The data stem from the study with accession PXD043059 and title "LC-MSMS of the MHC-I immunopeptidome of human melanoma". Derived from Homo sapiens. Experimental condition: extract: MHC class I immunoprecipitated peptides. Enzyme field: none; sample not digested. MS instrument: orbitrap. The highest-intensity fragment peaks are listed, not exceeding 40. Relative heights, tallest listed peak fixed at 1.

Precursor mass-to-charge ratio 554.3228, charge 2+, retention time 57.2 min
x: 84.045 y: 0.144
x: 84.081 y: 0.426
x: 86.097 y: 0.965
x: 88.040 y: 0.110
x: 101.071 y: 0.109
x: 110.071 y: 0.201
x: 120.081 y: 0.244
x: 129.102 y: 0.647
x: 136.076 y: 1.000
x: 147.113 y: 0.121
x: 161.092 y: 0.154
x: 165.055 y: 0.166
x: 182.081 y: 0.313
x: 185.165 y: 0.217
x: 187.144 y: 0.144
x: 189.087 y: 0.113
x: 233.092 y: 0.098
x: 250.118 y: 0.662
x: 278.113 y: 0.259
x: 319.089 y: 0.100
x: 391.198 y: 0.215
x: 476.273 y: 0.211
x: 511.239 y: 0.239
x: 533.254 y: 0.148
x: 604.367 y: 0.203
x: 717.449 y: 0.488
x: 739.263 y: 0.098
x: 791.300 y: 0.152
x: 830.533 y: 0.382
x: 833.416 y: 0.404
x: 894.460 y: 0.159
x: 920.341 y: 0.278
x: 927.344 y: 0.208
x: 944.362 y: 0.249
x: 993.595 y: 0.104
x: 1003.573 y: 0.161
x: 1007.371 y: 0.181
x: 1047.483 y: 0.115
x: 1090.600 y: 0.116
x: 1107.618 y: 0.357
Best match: NYILKSLEK
Est. probability: 99%
Modifications: none; Monoisotopic mass: 1106.6336 Da; Error: -2.3 ppm; Matched intensity: 55%; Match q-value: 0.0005; Species: Homo sapiens; Order not shown by the fragments: S6-E8
Identified fragments: 84.045: imm(E-H2O), 84.081: imm(K-NH3), 86.097: imm(L/I), 129.102: y1-H2O+, 136.076: imm(Y), 147.113: y1+, 250.118: a2+, 278.113: b2+, 391.198: b3+, 476.273: y4+, 604.367: y5+, 717.449: y6+, 830.533: y7+, 993.595: y8+